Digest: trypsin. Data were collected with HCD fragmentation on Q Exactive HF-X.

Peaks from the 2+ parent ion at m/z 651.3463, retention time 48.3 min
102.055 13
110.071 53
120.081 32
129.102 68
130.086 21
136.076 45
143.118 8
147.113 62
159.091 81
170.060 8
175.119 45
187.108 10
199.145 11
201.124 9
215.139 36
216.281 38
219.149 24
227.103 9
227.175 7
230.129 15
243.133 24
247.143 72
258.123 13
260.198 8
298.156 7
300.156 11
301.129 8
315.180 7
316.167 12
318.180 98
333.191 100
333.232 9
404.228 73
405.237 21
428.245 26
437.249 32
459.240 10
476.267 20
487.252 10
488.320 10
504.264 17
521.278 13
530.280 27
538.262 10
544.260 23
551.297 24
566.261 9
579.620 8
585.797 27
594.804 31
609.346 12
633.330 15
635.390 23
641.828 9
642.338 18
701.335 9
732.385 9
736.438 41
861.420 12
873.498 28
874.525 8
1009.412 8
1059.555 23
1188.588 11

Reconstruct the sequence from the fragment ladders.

The 2+ precursor at m/z 651.3463 corresponds to a neutral mass of 1300.678 Da.

y fragments, read from the C-terminus, starting with one water and one proton (19.018):
y1 175.119: +156.101 = R
y(n) 488.320: +313.201 = a gap of unknown composition
y(n) 635.390: +147.070 = F
y(n) 736.438: +101.048 = T
y(n) 873.498: +137.060 = H
y(n) 1059.555: +186.057 = a mass that would fit A + D, or E + G
y(n) 1188.588: +129.033 = E
Last y -> MH+ (whole peptide): 113.10 = L/I

b series (read from the N-terminus; start 1.007, a proton):
b2 243.133: +242.126 = a mass that would fit E + L/I, or K + N
b3 300.156: +57.023 = G
b5 566.261: +266.105 = a mass that would fit E + H

Between the cleavages of b 300.156 and y 873.498, by the precursor mass: 129.04 = E

Putting the steps together: LEGEHTF(313.201 Da)R. This is not a full sequence. I and L are not distinguished.

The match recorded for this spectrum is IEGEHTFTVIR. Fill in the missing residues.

313.201: TVI, 313.200 by calculation
Total: 1300.678 Da calculated, 1300.678 Da from the precursor.

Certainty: near certain
Peak identities:
110.071  Imm-H
175.119  y1
736.438  y6
215.139  a2
120.081  Imm-F
437.249  y7^2+
594.804  y10^2+
873.498  y7
530.280  y9^2+
585.797  y10-H2O^2+
428.245  y7-H2O^2+
243.133  b2
635.390  y5
1059.555  y9
642.338  precursor-H2O^2+
521.278  y9-H2O^2+
102.055  Imm-E
300.156  b3
1188.588  y10
488.320  y4
538.262  a5
566.261  b5